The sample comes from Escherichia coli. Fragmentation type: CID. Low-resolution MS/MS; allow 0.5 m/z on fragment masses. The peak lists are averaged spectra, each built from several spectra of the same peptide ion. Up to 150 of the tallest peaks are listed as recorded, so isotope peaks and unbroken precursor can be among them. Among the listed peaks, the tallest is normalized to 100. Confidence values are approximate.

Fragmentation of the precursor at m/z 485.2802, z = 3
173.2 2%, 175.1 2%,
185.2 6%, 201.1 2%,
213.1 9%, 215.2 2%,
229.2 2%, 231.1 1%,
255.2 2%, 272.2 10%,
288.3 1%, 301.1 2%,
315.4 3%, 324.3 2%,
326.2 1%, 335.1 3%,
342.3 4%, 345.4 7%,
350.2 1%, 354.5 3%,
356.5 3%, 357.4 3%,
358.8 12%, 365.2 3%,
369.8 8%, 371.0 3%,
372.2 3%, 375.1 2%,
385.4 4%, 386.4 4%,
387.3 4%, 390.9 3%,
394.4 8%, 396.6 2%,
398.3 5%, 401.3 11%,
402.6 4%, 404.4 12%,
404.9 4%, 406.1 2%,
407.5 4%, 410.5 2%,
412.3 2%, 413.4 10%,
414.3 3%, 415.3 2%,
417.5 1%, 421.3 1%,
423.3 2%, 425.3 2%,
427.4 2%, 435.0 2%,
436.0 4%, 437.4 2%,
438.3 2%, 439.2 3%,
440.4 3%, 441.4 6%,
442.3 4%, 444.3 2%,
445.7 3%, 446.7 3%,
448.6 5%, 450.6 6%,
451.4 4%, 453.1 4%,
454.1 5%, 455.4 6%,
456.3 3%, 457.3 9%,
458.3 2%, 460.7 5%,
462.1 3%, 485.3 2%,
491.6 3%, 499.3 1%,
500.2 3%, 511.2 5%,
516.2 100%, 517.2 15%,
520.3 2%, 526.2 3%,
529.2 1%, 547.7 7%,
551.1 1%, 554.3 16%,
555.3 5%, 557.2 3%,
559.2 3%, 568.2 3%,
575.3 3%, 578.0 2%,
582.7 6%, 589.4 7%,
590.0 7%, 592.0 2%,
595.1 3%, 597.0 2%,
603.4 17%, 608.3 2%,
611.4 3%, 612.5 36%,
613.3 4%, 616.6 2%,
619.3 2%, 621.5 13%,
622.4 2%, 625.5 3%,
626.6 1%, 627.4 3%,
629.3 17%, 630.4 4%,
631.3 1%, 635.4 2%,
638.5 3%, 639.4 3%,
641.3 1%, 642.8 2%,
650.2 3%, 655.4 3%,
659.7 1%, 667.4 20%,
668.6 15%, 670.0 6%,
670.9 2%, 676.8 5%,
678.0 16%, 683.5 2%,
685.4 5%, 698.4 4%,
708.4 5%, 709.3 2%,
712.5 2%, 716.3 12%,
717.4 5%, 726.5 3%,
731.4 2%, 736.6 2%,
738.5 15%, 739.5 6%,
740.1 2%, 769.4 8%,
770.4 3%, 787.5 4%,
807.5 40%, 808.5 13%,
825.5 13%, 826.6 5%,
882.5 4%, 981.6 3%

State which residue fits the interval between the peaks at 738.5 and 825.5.
The spacing comes out at 87.0. That corresponds to serine (S), residue mass 87.0.

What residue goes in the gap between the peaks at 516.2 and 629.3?
gap=113.1; residue=leucine or isoleucine (L/I); residue mass=113.1

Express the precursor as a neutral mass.
Take the m/z, subtract 1.00728, multiply what remains by 3, and you get 1452.819 Da.

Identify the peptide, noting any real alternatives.
VLEIVLASLDEPR
Estimated probability: 0.99

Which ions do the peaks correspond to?
y1 175.1
b2 213.1
y2 272.2
y6^2 358.8
y7^2 394.4
y3 401.3
b8-H2O^2 404.4
b8^2 413.4
y4 516.2
y4 iso1 517.2
b5 554.3
b5 iso1 555.3
y11-H2O^2 612.5
y11^2 621.5
y5 629.3
y5 iso1 630.4
b6 667.4
y12^2 678.0
y6 716.3
y6 iso1 717.4
b7 738.5
b7 iso1 739.5
b8-H2O 807.5
b8-H2O iso1 808.5
b8 825.5
b8 iso1 826.6

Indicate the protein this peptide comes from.
Catabolite repressor/activator (cra, P0ACP1), residues 300 to 312.

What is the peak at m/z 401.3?
It is y3 at m/z 401.3: the last 3 residues (EPR), charge 1+.

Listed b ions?
b2, b5, b6, b7 and b8.

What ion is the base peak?
The annotation at m/z 516.2 is y4, which stands for the last 4 residues (DEPR), charge 1+.